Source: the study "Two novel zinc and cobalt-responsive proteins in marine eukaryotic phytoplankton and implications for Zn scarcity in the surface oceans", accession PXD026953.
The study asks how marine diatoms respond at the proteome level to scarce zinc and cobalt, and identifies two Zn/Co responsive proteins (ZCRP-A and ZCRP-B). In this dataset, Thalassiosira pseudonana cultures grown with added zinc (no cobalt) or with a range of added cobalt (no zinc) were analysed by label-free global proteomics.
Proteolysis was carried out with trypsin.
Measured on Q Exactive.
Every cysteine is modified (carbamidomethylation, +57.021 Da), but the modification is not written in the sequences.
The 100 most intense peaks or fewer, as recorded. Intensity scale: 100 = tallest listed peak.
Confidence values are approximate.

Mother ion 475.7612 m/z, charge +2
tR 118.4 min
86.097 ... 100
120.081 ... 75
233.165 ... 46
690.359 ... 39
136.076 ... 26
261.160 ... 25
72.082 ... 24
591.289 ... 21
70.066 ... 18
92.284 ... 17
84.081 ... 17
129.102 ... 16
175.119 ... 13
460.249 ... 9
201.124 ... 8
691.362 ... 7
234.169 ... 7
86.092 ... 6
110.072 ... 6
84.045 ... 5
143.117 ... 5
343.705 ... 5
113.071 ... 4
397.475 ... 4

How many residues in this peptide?
A total of 8 residues.

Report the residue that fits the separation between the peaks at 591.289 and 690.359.
Measured gap 99.070 versus residue mass 99.068: a match to valine (V).

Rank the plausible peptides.
LFVMEVGR (firm)

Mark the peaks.
y1 175.119, y4 460.249, y5 591.289, y6 690.359, b2 261.160, a2 233.165, imm V 72.082, imm E-H2O 84.045, imm L/I 86.097, imm F 120.081, a2 iso1 234.169, y6 iso1 691.362

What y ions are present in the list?
y1, y4, y5 and y6.

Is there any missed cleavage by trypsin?
None present.

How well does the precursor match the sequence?
A theoretical m/z of 475.7600 puts the error at +2.4 ppm.

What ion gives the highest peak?
The m/z 86.097 peak is imm L/I, meaning the immonium ion of leucine or isoleucine.